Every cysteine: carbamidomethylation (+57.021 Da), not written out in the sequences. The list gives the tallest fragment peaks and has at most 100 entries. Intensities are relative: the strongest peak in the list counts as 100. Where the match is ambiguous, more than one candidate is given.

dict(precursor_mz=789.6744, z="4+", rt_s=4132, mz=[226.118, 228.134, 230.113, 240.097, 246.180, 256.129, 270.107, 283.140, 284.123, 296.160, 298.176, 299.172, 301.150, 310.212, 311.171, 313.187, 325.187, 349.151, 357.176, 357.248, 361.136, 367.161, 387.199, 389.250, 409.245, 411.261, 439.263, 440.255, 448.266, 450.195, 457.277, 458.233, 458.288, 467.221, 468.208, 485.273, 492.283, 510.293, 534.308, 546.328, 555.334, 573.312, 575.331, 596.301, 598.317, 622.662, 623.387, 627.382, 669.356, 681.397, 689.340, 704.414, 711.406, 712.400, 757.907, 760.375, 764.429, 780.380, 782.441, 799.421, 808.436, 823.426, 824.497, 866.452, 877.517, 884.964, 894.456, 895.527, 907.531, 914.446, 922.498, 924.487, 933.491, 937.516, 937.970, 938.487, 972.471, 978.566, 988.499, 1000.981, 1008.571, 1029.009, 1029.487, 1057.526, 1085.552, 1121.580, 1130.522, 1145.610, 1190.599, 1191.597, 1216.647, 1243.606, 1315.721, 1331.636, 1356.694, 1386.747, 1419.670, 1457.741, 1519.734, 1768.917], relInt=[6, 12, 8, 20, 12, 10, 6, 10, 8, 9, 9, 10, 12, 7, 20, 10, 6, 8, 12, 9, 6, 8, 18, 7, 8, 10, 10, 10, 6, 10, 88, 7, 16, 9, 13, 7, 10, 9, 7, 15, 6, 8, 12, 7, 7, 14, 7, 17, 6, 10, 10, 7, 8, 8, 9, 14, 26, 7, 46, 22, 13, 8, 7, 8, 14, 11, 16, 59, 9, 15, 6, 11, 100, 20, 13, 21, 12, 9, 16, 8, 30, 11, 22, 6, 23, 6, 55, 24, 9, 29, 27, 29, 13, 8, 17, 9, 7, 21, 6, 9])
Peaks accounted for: internal TGA = 230.113; y2 = 246.180; internal PVT = 298.176; internal GAAV = 299.172; internal GDK = 301.150; internal PNV = 311.171; internal AAVA = 313.187; internal LPN = 325.187; b4 = 357.176; internal TSGD = 361.136; internal PVTI = 411.261; b9-H2O²⁺ = 439.263; y4-NH3 = 440.255; b9²⁺ = 448.266; y4 = 457.277; b5 = 485.273; b11-H2O²⁺ = 546.328; b11²⁺ = 555.334; y10²⁺ = 573.312; y6 = 627.382; b7 = 681.397; y15²⁺ = 757.907; b8-H2O = 764.429; b8 = 782.441; y16-H2O²⁺ = 799.421; y16²⁺ = 808.436; b9-H2O = 877.517; y18²⁺ = 894.456; b9 = 895.527; y8 = 937.516; y19²⁺ = 937.970; y20²⁺ = 988.499; y10 = 1145.610; y11 = 1216.647; y12 = 1315.721; y13 = 1386.747
Ranked matches:
#1 IAGDKPVTILTATSGDTGAAVAHAFYGLPNVK - 0.99
Mods: none
Elemental formula: C142H227N37O44
Matched intensity: 42%
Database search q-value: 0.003
Protein: Threonine synthase (thrC, P00934)
Residues: 121-152
Organism: Escherichia coli
Observed mass: 3154.668 Da
Order not fixed by the main ion series: I1-D4, P6-V7, L10-T11, G15-D16, G18-A19, H23-A24, F25-Y26, G27-L28, P29-N30, V31-K32

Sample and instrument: The analysed material came from Escherichia coli. Peptides were produced with trypsin as the protease. Measured on Q Exactive (HCD).